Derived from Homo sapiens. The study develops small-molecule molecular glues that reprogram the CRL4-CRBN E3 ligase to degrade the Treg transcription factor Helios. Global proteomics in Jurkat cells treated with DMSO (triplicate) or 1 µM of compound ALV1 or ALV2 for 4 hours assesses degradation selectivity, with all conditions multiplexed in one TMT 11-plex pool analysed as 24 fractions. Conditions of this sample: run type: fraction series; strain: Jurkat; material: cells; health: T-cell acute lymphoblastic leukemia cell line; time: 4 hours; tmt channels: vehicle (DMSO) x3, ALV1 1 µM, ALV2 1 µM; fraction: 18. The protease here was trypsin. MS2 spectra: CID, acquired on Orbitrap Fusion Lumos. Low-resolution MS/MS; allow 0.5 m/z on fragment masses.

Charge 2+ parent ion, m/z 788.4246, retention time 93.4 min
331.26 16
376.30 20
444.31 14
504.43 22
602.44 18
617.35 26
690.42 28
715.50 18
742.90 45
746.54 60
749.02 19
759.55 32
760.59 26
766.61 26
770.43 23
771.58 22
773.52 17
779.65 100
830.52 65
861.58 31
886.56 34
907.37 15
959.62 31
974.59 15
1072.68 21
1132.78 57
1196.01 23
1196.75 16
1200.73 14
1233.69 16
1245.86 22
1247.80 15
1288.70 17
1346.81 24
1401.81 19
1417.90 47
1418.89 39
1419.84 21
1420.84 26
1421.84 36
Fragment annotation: 690.42 is y6, 779.65 is precursor-H2O²⁺, 886.56 is b6, 1288.70 is b10, 1401.81 is b11
Peptide: [TMT6plex]-SLELVDESGEIR
Probability: 35%
Observed mass: 1574.835 Da